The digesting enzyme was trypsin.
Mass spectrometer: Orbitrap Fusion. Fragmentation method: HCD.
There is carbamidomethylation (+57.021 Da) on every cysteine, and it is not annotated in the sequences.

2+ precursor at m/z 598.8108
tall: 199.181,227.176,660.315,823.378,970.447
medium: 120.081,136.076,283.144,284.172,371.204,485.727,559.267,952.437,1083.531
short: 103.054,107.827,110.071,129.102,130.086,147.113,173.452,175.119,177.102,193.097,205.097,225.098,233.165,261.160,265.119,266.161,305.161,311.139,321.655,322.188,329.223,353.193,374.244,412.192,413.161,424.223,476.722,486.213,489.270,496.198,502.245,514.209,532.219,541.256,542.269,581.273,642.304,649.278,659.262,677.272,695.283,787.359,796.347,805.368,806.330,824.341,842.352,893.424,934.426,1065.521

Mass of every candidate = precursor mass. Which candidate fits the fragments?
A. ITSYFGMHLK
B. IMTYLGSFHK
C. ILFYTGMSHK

ILFYTGMSHK, listed as C.

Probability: 99%
Matched peaks:
- imm. H, 110.071
- imm. F, 120.081
- y1-18, 129.102
- y1-17, 130.086
- imm. Y, 136.076
- y1, 147.113
- a2, 199.181
- int. SH, 225.098
- b2, 227.176
- int. LF-28, 233.165
- int. LF, 261.160
- int. YT, 265.119
- y2-18, 266.161
- int. FY-28, 283.144
- y2, 284.172
- int. FY, 311.139
- y6-18^2+, 321.655
- y3-18, 353.193
- y3, 371.204
- b3, 374.244
- y7^2+, 412.192
- int. GMSH, 413.161
- int. LFY, 424.223
- y8-18^2+, 476.722
- y8^2+, 485.727
- y4, 502.245
- y5-18, 541.256
- y9^2+, 542.269
- y5, 559.267
- y6-18, 642.304
- y6, 660.315
- y7-18, 805.368
- y7, 823.378
- y8-18, 952.437
- y8, 970.447
- y9-18, 1065.521
- y9, 1083.531